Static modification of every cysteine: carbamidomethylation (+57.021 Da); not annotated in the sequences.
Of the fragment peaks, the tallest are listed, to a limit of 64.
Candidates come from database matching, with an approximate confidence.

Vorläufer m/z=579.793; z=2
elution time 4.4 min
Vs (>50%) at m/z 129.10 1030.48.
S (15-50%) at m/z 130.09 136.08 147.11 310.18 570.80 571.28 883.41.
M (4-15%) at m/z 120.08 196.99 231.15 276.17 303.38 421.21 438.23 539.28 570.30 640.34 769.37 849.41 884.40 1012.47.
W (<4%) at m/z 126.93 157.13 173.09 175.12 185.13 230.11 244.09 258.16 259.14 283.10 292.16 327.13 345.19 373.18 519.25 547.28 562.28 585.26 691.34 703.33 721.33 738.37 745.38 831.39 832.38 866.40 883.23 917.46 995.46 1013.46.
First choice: KFNETTQYK, probability 0.99
PTMs: none; Intensity explained: 82%; Protein: Leucine zipper transcription factor-like protein 1 (LZTFL1, A0A2B4SGL7); Observed mass: 1157.571 Da; Order not shown by the fragments: none
Fragment annotation: 120.08 [immonium F], 129.10 [y1-H2O], 130.09 [y1-NH3], 136.08 [immonium Y], 147.11 [y1], 230.11 [internal-TQ], 244.09 [internal-NE], 258.16 [b2-H2O], 259.14 [b2-NH3], 276.17 [b2], 292.16 [y2-H2O], 310.18 [y2], 421.21 [y3-NH3], 438.23 [y3], 519.25 [b4], 539.28 [y4], 571.28 [precursor-NH3²⁺], 640.34 [y5], 703.33 [b6-H2O], 769.37 [y6], 831.39 [b7-H2O], 832.38 [b7-NH3], 849.41 [b7], 866.40 [y7-NH3], 883.41 [y7], 995.46 [b8-NH3], 1012.47 [b8], 1013.46 [y8-NH3], 1030.48 [y8]

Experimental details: The specimen is from Stylophora pistillata. Sample details: material: whole body tissue; treatment: seawater pCO2 ~940 ppm; time: 62 days; medium: seawater at 28 C; method: Q Exactive HF, label-free. The proteins underwent trypsin digestion. Fragmentation was carried out by HCD.